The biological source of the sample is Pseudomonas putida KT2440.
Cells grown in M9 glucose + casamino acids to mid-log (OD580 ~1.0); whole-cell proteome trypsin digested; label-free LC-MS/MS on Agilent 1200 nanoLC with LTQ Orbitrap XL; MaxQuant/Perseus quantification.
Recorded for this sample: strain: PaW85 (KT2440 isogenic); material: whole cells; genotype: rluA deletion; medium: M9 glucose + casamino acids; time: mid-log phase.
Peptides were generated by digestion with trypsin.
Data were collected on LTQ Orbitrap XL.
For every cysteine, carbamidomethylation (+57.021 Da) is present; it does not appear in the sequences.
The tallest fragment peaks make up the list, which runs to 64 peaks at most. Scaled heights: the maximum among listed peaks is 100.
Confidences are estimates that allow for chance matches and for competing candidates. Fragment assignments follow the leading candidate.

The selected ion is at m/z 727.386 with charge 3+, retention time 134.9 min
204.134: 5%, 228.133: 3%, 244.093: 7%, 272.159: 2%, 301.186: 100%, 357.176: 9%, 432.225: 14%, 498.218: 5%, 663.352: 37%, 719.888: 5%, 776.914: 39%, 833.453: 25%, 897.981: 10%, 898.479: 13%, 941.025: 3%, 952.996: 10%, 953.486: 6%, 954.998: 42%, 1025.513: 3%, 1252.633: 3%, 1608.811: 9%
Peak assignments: 301.186 = y3, 954.998 = y18++, 776.914 = y15++, 663.352 = y13++, 833.453 = y16++, 432.225 = y4, 898.479 = y17++ isotope, 897.981 = y17++, 357.176 = internal-INE, 244.093 = internal-NE, 719.888 = y14++, 204.134 = y2, 498.218 = b5-NH3, 228.133 = internal-IN, 272.159 = b3
ID: TGINEINLPARQPGSSIMPGK (prob. 0.90)
Mods: none
Formula: C93H158N28O30S
Matched intensity: 91%
Bond coverage: 9 of 20
From protein: Aspartate ammonia-lyase (aspA, Q88C45)
Protein positions: 313-333
Measured neutral mass: 2179.136 Da
Residues the ladder does not order: T1-I3, P9-I17, G20-K21